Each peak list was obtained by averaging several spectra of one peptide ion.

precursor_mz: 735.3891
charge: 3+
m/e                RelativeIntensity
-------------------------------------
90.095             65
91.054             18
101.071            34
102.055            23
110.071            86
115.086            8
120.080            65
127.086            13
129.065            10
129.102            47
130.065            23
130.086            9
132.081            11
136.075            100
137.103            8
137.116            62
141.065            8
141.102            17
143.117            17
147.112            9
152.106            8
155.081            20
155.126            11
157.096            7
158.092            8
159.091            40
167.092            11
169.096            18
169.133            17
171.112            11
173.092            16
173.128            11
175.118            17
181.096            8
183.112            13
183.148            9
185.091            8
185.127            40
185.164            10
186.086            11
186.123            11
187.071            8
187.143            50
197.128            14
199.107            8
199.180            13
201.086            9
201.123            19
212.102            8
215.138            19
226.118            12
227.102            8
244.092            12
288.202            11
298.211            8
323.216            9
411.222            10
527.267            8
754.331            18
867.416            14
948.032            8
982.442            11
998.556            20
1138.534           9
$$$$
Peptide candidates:
#1 EADK(+8)LGYNLVVLDSQNNPAK(+8) | 0.60
Peak labels: 101.071 imm. Q | 102.055 a1 | 136.075 imm. Y | 137.116 y1-H2O | 155.126 y1 | 173.092 a2 | 201.086 b2 | 323.216 y3

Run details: Species of origin: Escherichia coli. Fragmentation used: HCD.